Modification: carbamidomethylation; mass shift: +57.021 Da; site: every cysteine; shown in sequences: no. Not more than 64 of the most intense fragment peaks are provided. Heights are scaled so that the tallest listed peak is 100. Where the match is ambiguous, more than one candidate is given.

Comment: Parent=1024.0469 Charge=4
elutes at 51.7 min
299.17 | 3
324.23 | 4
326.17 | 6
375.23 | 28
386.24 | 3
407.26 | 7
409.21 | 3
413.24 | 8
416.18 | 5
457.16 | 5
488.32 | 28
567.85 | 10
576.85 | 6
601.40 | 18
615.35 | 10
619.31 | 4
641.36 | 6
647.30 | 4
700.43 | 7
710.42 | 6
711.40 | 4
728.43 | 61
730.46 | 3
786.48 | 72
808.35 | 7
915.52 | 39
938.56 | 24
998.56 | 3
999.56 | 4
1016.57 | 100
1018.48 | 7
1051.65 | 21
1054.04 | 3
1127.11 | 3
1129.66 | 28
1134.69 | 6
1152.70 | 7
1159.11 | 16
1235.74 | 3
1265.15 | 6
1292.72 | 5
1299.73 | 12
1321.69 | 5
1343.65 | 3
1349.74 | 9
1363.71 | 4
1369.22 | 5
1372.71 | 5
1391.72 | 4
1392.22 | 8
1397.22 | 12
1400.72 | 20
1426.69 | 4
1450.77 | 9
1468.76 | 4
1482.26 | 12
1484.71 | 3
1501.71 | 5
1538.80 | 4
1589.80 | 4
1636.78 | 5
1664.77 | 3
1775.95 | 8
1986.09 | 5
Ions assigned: 375.23 [y3 +LSR], 488.32 [y4 +I], 386.24 [b4], 615.35 [b6 +TQ], 728.43 [b7 +I], 413.24 [b8^2 +P], 938.56 [b9 +I], 1051.65 [b10 +L], 1152.70 [b11 +T], 576.85 [b11^2], 1299.73 [b12 +M[+15.9949]], 299.17 [b6-H2O^2], 710.42 [b7-H2O], 711.40 [b7-NH3], 1134.69 [b11-H2O], 567.85 [b11-H2O^2], 1235.74 [b12-CH4SO], 641.36 [b12-H2O^2], 700.43 [a7], 324.23 [internal-IPI], 326.17 [internal-IPD], 416.18 [internal-TEGQ], 457.16 [internal-PEDD], 647.30 [internal-PDLTGY]
Peptide matches:
#1 KGSITQIPILTM[+15.9949]PEDDKTHPIPDLTGYITEGQVILSR | 90%
Modifications: oxidation on M12
Precursor error: +3.2 ppm
Matched intensity: 37%
Cleavages seen: 10 of 36
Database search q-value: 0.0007
Protein's organism: Tepidanaerobacter acetatoxydans
Precursor neutral mass: 4092.158 Da

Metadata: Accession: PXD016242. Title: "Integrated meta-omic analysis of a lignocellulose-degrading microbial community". The sample: organism: SEM1b microbial consortium (Ruminiclostridium thermocellum, Coprothermobacter proteolyticus, Methanothermobacter thermautotrophicus and others); material: cells from culture; medium: spruce cellulose medium; time: 18 h. Protein digestion was performed with trypsin. The instrument was Q Exactive, and the fragmentation method was HCD.